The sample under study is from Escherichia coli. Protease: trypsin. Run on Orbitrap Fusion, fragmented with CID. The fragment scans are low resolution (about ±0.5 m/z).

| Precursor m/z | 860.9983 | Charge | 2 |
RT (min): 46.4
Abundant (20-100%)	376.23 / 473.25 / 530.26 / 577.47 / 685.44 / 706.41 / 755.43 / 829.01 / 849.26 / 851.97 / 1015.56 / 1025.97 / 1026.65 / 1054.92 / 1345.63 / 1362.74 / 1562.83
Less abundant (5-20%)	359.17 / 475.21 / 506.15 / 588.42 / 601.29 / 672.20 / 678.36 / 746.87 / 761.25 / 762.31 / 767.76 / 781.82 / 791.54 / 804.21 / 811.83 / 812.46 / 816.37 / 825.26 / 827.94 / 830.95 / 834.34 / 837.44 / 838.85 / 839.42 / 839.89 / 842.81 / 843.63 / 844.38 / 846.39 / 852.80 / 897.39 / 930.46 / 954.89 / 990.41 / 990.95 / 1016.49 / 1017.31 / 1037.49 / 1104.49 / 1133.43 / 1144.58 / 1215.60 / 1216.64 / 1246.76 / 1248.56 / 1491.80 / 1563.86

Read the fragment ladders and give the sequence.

Since the precursor at m/z 860.9983 has charge 2+, its neutral mass is 1719.982 Da.

Beginning at water plus a proton (19.018), read the y ions from the C-terminus:
y1 376.23: +357.21 = K(+229.16)
y2 475.21: +98.98 = V
y3 588.42: +113.21 = L/I
y ion 1015.56: +427.14 = a gap, not read here
y ion 1144.58: +129.02 = E
y ion 1215.60: +71.02 = A
y ion 1362.74: +147.14 = F
What remains between the final y ion and the whole peptide (MH+)? 358.25 = E with the terminal +229.16

b-ion ladder, read starting at the N-terminus, from a single proton (1.007):
b1 359.17: +358.16 = E with the terminal +229.16
b2 506.15: +146.98 = F
b4 706.41: +200.26 = maybe A + E, or L/I + S, or T + V; order not shown
b ion 1133.43: +427.02 = a gap, not read here
b ion 1345.63: +212.20 = maybe D + P, or L/I + V; order not shown
Last b ion to MH+ minus water: 357.35 = K(+229.16)

From these steps alone: [TMT6plex]-EFAE<gap 427.02>LVK[TMT6plex]. Each L may be isoleucine.

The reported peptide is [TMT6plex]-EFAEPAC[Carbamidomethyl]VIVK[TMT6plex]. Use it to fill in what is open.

PAC[Carbamidomethyl]V weighs 427.189, for the gap of 427.02.
The peptide's calculated mass is 1719.964 Da.

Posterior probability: 0.99
Annotation:
359.17 → b1
376.23 → y1
475.21 → y2
506.15 → b2
588.42 → y3
678.36 → a4
706.41 → b4
846.39 → a6
851.97 → precursor-H2O++
1015.56 → y7
1016.49 → y7 isotope
1133.43 → b8
1144.58 → y8
1215.60 → y9
1216.64 → y9 isotope
1345.63 → b10
1362.74 → y10